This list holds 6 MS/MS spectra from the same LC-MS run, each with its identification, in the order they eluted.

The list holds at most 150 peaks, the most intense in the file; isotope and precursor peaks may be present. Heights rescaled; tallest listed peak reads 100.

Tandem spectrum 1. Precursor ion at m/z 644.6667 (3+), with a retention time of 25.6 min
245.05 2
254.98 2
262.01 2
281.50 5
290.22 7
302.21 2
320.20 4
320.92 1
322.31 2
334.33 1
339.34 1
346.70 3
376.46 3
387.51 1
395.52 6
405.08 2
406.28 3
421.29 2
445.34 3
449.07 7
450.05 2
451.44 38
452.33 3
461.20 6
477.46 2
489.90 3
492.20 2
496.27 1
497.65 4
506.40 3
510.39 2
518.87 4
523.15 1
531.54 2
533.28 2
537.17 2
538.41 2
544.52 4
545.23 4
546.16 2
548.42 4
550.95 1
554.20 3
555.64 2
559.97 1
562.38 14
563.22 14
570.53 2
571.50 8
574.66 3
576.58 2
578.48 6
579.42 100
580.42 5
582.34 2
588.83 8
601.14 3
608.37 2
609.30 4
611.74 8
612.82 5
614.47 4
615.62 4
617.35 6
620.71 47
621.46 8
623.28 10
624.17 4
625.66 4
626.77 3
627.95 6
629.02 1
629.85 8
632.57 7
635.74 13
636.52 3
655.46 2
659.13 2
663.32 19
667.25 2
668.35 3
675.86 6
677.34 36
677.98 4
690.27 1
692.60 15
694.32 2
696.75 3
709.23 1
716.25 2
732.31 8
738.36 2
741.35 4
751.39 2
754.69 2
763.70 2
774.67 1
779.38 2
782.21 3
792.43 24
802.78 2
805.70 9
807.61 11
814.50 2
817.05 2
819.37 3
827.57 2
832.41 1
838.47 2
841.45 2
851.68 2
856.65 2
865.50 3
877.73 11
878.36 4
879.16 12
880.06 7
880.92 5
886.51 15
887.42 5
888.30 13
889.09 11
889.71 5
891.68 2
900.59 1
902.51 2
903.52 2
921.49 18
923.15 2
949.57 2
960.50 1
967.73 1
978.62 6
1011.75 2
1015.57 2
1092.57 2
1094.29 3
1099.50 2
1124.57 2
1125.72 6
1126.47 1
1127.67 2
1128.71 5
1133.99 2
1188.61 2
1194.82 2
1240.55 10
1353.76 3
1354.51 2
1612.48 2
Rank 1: [+304.2071]-ATGEEEGM[+15.9949]DIQK[+304.2071] (confidence 99%)
Calculated mass: 1930.9803 Da
Neutral mass: 1930.978 Da
Fragment ions: 451.44 y1 | 579.42 y2 | 290.22 y2(2+) | 692.60 y3 | 807.61 y4 | 635.74 y8(2+) | 477.46 b2 | 663.32 b4 | 792.43 b5 | 921.49 b6 | 978.62 b7 | 489.90 b7(2+) | 563.22 b8(2+) | 1240.55 b9 | 620.71 b9(2+) | 1353.76 b10 | 677.34 b10(2+) | 741.35 b11(2+) | 903.52 b6-H2O | 611.74 b9-H2O(2+) | 732.31 b11-H2O(2+) | 580.42 y2 iso1

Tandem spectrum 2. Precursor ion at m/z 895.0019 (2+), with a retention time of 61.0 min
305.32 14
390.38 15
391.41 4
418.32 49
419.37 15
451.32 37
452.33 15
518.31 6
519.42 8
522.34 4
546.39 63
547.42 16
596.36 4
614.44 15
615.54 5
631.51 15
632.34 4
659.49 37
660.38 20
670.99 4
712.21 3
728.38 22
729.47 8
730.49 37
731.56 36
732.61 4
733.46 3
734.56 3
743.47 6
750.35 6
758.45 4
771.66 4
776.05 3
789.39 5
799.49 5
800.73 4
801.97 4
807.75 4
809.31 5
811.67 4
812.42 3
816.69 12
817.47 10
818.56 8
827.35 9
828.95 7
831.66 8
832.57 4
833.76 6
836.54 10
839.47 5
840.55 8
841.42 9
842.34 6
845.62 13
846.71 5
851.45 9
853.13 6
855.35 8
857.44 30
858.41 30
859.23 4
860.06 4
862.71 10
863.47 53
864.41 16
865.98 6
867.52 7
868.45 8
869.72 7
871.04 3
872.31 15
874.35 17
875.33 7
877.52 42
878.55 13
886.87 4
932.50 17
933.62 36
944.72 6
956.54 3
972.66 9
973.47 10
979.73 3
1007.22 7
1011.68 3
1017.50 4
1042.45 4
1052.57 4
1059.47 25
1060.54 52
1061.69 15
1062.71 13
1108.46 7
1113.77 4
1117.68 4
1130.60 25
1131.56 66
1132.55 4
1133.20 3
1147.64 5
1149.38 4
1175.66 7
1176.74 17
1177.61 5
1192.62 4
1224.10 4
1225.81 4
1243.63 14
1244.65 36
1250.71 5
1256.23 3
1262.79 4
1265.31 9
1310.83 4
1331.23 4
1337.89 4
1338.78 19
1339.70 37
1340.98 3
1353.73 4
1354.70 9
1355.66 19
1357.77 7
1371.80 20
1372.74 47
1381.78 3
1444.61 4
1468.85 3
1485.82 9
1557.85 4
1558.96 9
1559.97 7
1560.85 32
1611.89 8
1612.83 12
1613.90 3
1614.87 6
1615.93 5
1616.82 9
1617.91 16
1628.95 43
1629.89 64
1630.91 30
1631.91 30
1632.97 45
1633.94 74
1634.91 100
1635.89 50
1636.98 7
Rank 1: [+304.2071]-LQIASDENYK[+304.2071] (confidence 99%)
Calculated mass: 1787.9915 Da
Neutral mass: 1787.989 Da
Fragment ions: 451.32 y1 | 614.44 y2 | 728.38 y3 | 857.44 y4 | 972.66 y5 | 1059.47 y6 | 1130.60 y7 | 1243.63 y8 | 1371.80 y9 | 418.32 b1 | 546.39 b2 | 659.49 b3 | 730.49 b4 | 932.50 b6 | 1175.66 b8 | 1338.78 b9 | 596.36 y2-H2O | 839.47 y4-H2O | 840.55 y4-NH3 | 1353.73 y9-H2O | 1354.70 y9-NH3 | 799.49 b5-H2O | 390.38 a1 | 518.31 a2 | 631.51 a3 | 1147.64 a8 | 419.37 b1 iso1 | 452.33 y1 iso1 | 547.42 b2 iso1 | 615.54 y2 iso1 | 660.38 b3 iso1 | 729.47 y3 iso1

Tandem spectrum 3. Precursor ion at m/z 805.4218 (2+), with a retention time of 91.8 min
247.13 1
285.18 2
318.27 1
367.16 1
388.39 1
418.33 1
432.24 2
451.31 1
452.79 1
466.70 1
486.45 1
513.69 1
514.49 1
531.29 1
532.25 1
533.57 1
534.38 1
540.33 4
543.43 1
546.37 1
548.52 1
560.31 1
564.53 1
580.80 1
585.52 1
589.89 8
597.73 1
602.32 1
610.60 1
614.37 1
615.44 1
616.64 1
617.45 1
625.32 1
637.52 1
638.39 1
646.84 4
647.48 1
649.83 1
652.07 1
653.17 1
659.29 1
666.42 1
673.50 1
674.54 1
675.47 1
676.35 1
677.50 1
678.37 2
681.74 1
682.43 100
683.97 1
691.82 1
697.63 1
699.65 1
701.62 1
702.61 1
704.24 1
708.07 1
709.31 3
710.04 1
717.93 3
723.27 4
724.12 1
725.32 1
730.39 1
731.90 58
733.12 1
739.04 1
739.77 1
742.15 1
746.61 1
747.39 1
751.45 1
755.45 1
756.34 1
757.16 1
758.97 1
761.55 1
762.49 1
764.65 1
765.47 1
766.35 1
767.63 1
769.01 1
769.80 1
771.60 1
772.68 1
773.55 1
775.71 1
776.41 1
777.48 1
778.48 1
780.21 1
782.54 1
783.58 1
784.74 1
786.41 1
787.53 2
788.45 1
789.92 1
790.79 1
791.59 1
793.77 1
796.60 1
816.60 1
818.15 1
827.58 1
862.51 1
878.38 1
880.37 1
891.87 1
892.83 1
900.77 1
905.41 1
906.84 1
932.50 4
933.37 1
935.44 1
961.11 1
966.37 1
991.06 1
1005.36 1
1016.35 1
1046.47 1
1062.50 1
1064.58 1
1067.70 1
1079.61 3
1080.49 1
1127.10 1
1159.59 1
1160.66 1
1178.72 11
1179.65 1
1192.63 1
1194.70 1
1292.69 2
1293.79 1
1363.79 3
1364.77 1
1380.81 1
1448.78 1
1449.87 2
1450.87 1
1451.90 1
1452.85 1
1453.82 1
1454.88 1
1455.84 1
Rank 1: [+304.2071]-LQEEQFVNAVE (confidence 90%)
Calculated mass: 1608.8320 Da
Neutral mass: 1608.829 Da
Fragment ions: 432.24 y4 | 932.50 b5 | 1079.61 b6 | 1178.72 b7 | 1292.69 b8 | 1363.79 b9 | 787.53 b4-NH3 | 933.37 b5 iso1 | 1080.49 b6 iso1 | 1179.65 b7 iso1 | 1293.79 b8 iso1 | 1364.77 b9 iso1

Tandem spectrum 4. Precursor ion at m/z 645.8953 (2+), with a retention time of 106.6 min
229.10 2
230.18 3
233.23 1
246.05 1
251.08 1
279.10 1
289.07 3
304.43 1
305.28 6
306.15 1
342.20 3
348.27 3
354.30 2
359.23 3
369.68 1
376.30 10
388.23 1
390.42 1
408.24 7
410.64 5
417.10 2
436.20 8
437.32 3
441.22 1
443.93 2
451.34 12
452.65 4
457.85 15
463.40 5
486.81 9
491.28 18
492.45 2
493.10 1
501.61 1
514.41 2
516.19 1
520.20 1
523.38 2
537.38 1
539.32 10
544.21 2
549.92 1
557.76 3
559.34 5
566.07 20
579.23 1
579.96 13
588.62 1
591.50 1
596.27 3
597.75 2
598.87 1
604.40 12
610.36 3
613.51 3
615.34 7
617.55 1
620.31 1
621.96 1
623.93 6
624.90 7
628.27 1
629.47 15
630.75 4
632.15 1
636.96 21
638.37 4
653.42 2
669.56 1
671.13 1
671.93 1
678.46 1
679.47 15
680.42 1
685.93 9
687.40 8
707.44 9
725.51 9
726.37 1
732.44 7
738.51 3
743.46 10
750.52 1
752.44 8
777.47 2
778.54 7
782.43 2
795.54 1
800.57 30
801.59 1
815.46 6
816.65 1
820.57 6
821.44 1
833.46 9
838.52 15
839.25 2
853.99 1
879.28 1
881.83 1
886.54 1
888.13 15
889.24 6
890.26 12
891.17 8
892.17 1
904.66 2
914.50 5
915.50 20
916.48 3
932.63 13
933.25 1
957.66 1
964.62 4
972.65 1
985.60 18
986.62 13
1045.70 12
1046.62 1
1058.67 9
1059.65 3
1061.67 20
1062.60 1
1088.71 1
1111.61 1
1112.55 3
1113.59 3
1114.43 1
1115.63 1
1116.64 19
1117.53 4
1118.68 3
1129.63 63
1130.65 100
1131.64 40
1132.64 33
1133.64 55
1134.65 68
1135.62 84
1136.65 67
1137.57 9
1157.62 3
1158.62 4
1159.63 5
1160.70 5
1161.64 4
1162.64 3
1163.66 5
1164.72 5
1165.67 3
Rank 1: [+304.2071]-WIQTVLAR (confidence 90%)
Calculated mass: 1289.7780 Da
Neutral mass: 1289.776 Da
Fragment ions: 359.23 y3 | 559.34 y5 | 687.40 y6 | 800.57 y7 | 491.28 b1 | 604.40 b2 | 732.44 b3 | 833.46 b4 | 932.63 b5 | 1045.70 b6 | 1116.64 b7 | 342.20 y3-NH3 | 815.46 b4-H2O | 914.50 b5-H2O | 915.50 b5-NH3 | 463.40 a1 | 636.96 precursor-H2O(2+) | 492.45 b1 iso1 | 801.59 y7 iso1 | 816.65 b4-H2O iso1 | 916.48 b5-NH3 iso1 | 1046.62 b6 iso1 | 1117.53 b7 iso1

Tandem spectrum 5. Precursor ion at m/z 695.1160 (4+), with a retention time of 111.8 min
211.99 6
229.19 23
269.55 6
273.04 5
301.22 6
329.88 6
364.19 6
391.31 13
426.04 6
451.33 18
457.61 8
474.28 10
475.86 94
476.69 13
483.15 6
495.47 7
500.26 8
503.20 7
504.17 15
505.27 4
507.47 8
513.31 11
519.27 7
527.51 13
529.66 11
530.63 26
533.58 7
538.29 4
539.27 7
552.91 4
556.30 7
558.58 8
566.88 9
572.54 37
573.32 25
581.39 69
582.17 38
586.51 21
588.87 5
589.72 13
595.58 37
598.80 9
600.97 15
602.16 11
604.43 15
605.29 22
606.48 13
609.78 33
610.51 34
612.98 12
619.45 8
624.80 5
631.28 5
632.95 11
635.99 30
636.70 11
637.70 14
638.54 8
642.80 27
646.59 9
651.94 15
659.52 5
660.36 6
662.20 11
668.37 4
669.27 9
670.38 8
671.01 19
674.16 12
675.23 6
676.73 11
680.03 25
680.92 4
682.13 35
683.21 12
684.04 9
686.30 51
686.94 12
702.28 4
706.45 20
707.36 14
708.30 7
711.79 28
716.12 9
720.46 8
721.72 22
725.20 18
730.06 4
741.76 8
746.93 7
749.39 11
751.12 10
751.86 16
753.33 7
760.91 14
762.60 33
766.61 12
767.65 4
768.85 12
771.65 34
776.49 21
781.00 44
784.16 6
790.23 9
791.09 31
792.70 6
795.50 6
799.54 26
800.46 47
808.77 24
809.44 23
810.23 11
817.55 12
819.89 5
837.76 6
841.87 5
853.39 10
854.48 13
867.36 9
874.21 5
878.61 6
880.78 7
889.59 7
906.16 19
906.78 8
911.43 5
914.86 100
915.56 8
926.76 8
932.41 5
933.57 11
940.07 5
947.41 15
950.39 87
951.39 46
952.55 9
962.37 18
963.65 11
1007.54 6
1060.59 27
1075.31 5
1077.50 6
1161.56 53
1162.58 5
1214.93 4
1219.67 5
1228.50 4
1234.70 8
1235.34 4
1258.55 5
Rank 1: [+304.2071]-EYQPHVIVSTTGPNPFTTLTDR (confidence 99%)
Calculated mass: 2776.4356 Da
Neutral mass: 2776.435 Da
Fragment ions: 391.31 y3 | 504.17 y4 | 605.29 y5 | 706.45 y6 | 853.39 y7 | 950.39 y8 | 475.86 y8(2+) | 1161.56 y10 | 581.39 y10(2+) | 609.78 y11(2+) | 660.36 y12(2+) | 586.51 b7(2+) | 635.99 b8(2+) | 914.86 b14(2+) | 771.65 b11-H2O(2+) | 505.27 y4 iso1 | 951.39 y8 iso1 | 1162.58 y10 iso1

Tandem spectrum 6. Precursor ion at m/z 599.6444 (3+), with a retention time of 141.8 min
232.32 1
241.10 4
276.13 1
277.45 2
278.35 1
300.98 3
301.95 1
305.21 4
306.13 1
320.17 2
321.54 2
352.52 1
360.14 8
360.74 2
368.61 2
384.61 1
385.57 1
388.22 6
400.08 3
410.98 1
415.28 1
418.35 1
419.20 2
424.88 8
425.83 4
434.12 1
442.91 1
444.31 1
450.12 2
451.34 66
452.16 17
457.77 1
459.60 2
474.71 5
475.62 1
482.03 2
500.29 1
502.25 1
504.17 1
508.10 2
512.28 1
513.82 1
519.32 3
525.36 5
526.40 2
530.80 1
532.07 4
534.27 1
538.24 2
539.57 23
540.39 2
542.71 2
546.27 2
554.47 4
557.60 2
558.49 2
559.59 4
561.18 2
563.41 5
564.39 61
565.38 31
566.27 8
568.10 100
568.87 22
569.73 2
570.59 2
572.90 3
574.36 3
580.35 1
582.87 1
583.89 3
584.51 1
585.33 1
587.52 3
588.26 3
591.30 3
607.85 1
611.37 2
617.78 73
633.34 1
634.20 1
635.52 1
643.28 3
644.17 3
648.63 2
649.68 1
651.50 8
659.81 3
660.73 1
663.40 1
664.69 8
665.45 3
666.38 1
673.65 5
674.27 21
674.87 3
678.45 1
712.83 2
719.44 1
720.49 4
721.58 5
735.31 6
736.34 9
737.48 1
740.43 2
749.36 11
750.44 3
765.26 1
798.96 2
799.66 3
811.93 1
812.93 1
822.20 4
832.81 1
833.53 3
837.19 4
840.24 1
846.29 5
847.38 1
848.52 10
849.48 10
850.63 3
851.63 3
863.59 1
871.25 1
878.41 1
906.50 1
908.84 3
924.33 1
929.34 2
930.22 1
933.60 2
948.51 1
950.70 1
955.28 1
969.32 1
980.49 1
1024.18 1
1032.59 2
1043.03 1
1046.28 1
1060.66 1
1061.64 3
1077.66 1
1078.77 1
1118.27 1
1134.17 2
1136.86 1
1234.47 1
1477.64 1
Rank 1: [+304.2071]-ASSLGEIDESSELR (confidence 95%)
Calculated mass: 1795.9124 Da
Neutral mass: 1795.911 Da
Fragment ions: 591.30 y5 | 474.71 y8(2+) | 568.10 y10(2+) | 849.48 b6 | 574.36 y5-NH3 | 539.57 b8(2+) or y9(2+) | 850.63 b6 iso1

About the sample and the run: The sample was obtained from Homo sapiens. Proteome integral solubility alteration (PISA) thermal stability assays were used to find proteins whose thermostability changes with calcium, across human cell lysate, yeast lysate and mouse mitochondria. In these runs, HEK293T lysates treated with EGTA, calcium, magnesium or calcium plus magnesium were heated over a 42-62 °C gradient, and the soluble fractions were TMTpro-multiplexed and fractionated. The sample: strain: HEK293T; material: cell lysate, soluble fraction after heating; treatment: thermal gradient 42-62 °C (PISA); fraction: 3. Digestion of the proteins employed trypsin. Mass spectrometer Orbitrap Eclipse, fragmentation CID. Fragments were measured at unit resolution, so match them within 0.5 m/z.